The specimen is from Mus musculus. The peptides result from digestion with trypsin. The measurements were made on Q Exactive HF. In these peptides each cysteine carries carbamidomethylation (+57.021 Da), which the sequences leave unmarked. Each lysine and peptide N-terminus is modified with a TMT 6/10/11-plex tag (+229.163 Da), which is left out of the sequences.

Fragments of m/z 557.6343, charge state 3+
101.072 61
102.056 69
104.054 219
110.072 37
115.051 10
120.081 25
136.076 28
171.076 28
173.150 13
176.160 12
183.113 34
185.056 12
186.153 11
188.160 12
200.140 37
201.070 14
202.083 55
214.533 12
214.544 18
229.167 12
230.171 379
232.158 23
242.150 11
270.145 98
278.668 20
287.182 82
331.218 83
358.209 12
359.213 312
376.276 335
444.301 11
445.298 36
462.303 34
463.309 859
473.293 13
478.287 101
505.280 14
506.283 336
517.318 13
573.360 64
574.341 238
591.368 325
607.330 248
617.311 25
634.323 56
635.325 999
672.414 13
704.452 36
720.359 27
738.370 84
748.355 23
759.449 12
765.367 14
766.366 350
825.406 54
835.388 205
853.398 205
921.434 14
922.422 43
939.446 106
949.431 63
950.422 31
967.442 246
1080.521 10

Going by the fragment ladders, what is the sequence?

The precursor at m/z 557.6343 with charge 3+ has a neutral mass of 1669.881 Da.

Stepping through the y ions from the C-terminus, beginning from water plus a proton (19.018):
y1 376.276: +357.258 = K(+229.16)
y2 463.309: +87.033 = S
y3 591.368: +128.059 = Q
y4 704.452: +113.084 = L/I
The whole peptide (MH+) lies 966.44 above the last y ion, matching unidentified residues

Here is the b series, read from the N-terminus and starting from a proton (1.007):
b1 359.213: +358.206 = E with the terminal +229.16
b2 506.283: +147.070 = F
b3 635.325: +129.042 = E
b4 766.366: +131.041 = M
b5 853.398: +87.032 = S
b6 967.442: +114.044 = N
b7 1080.521: +113.079 = L/I
From the final b ion to the whole peptide (MH+ minus water): 572.36 = unidentified residues

Peptide matched to the spectrum: EFEMSNLQSK, computed mass 1669.875 Da. The steps do not tell L from I, so the letters chosen there are not shown by the ladders.

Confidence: 99%
What each peak is:
imm Q	101.072
imm E	102.056
imm M	104.054
imm F	120.081
SN internal	202.083
tag ion	230.171
y2 2+	232.158
LQ internal	242.150
y3-H2O 2+	287.182
a1	331.218
b1	359.213
y1	376.276
y2-H2O	445.298
y2	463.309
a2	478.287
b2	506.283
y3-H2O	573.360
y3-NH3	574.341
y3	591.368
a3	607.330
b3-H2O	617.311
b3	635.325
y4	704.452
a4	738.370
b4-H2O	748.355
b4	766.366
a5	825.406
b5-H2O	835.388
b5	853.398
a6	939.446
b6-H2O	949.431
b6-NH3	950.422
b6	967.442
b7	1080.521